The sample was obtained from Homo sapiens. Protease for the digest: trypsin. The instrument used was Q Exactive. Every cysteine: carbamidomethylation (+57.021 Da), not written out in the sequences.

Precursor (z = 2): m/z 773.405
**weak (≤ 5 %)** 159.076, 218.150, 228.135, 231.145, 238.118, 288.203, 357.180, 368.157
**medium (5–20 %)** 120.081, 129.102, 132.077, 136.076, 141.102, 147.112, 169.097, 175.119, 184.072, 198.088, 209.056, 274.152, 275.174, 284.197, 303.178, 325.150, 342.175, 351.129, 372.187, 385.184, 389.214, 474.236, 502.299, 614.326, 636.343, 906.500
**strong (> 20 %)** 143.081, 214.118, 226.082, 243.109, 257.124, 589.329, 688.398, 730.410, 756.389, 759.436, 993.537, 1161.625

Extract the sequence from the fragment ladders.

The precursor's neutral mass is 1544.795 Da, given m/z 773.405 and charge 2+.

Reading from the C-terminal end, the y series starts at water plus a proton (19.018):
y1 147.112: +128.094 = K
y2 218.150: +71.038 = A
y3 275.174: +57.024 = G
y4 389.214: +114.040 = N
y5 502.299: +113.085 = L/I
y6 589.329: +87.030 = S
y7 688.398: +99.069 = V
y8 759.436: +71.038 = A
y9 906.500: +147.064 = F
y10 993.537: +87.037 = S
y12 1161.625: +168.088 = maybe A + P; order not shown
Subtract the last y ion from the whole peptide (MH+): 384.18 = residues left unassigned

b ions in order from the N-terminus, measured from a proton (1.007):
b 143.081: +142.074 = a mass that would fit A + A
b 257.124: +114.043 = N
b 385.184: +128.060 = Q

Putting the steps together: [142.074]NQ[168.088]SFAVSLNGAK. This is not a full sequence. L stands for leucine or isoleucine, which have the same mass.

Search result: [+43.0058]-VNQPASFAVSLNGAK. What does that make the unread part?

142.074: [+43.0058]-V, 142.074 by calculation
168.088: PA, 168.090 by calculation
Whole peptide: calculated 1544.795 Da, measured 1544.795.

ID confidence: probable
Marked peaks:
  147.112 y1 +K
  218.150 y2 +A
  275.174 y3 +G
  389.214 y4 +N
  502.299 y5 +L
  589.329 y6 +S
  688.398 y7 +V
  759.436 y8 +A
  906.500 y9 +F
  993.537 y10 +S
  1161.625 y12 +PA
  143.081 b1 +[+43.0058]-V
  257.124 b2 +N
  385.184 b3 +Q
  129.102 y1-18
  372.187 y4-17
  636.343 y13-18^2+
  368.157 b3-17
  141.102 internal-PA-28
  159.076 internal-AS
  169.097 internal-PA
  228.135 internal-LN
  243.109 internal-NQ
  474.236 internal-PASFA
  120.081 imm(F)